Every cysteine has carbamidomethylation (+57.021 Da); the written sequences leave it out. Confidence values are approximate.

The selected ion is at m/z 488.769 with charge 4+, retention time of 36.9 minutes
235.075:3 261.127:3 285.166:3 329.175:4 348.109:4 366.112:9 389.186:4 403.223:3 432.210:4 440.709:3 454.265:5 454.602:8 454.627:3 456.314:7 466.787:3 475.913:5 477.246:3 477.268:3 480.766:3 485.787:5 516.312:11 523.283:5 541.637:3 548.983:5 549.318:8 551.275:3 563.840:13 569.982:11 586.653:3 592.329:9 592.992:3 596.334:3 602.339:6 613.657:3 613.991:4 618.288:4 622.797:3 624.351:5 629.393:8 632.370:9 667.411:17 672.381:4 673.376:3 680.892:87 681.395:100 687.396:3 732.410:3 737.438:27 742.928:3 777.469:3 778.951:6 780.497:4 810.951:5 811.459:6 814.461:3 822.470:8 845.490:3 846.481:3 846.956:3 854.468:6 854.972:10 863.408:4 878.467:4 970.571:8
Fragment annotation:
403.22 → y3
516.31 → y4
629.39 → y5
970.57 → y8
485.79 → y8^2+
563.84 → y9^2+
632.37 → y10^2+
680.89 → y11^2+
454.27 → y11^3+
737.44 → y12^2+
810.95 → y13^2+
854.47 → y14^2+
569.98 → y14^3+
613.66 → y15^3+
477.27 → y8-NH3^2+
672.38 → y11-NH3^2+
778.95 → y13-CH4SO^2+
822.47 → y14-CH4SO^2+
235.08 → int(SM(+15.99))
261.13 → int(M(+15.99)L)
366.11 → int(MSM(+15.99))
454.60 → y11^3+ iso1
613.99 → y15^3+ iso1
681.40 → y11^2+ iso1
811.46 → y13^2+ iso1
854.97 → y14^2+ iso1
Top candidate: IMSM(+15.99)LPHRPPFLLIDR (strong); else IM(+15.99)SMLPHRPPFLLIDR (very weak)
These differ only in where the modification sits.
Modifications: oxidation on M4
Molecular formula: C89H146N24O21S2
Calculated mass: 1951.0536 Da
Protein match: Multifunctional fusion protein (lpxC, A0AAC9D2R4)
Order not fixed by the main ion series: P9-F11, I14-R16

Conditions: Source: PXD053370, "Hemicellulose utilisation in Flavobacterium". Organism(s): Flavobacterium sp. F52. The sample: strain: DSM2064 (UW101); material: whole cells; medium: minimal A medium with glucose. Proteins were subjected to digestion with trypsin. The experiment used Orbitrap Fusion as its mass spectrometer.